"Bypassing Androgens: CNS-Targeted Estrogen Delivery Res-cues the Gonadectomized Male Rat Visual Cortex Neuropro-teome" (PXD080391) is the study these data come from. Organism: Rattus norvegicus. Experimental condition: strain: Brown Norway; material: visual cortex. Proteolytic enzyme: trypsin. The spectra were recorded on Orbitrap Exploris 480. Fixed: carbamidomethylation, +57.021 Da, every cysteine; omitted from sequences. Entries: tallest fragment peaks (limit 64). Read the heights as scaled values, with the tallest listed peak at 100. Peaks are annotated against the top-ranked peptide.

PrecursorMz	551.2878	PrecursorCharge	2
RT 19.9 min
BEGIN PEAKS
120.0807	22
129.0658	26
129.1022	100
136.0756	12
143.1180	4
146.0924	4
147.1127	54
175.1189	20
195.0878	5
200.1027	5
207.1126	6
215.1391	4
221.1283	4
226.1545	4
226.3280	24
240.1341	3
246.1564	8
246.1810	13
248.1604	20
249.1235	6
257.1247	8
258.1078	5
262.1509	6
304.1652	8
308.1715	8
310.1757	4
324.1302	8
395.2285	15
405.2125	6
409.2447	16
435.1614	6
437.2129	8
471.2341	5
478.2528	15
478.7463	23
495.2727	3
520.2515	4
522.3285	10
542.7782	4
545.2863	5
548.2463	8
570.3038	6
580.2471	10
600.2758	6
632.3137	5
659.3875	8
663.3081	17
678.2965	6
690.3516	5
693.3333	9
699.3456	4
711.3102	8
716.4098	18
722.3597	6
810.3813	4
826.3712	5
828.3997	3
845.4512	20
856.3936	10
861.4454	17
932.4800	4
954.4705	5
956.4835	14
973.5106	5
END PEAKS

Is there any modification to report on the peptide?
No, none to report.

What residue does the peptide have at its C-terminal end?
It is lysine (K).

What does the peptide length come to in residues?
A total of 10 residues.

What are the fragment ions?
147.11: y1 +K, 246.18: y2 +V, 409.24: y3 +Y, 522.33: y4 +I, 659.39: y5 +H, 716.41: y6 +G, 845.45: y7 +E, 973.51: y8 +Q, 129.07: b2 +GA, 257.12: b3 +Q, 580.25: b6 +EGH, 693.33: b7 +I, 856.39: b8 +Y, 129.10: y1-H2O, 956.48: y8-NH3, 478.25: y8-H2O^2+, 478.75: y8-NH3^2+, 828.40: a8, 542.78: parent-NH3^2+, 308.17: internal GHI, 324.13: internal EGH, 437.21: internal EGHI, 471.23: internal GHIY, 136.08: immonium Y

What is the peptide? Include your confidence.
GAQEGHIYVK - secure, 99%

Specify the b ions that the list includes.
b2, b3, b6, b7 and b8.

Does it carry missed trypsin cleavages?
No, none.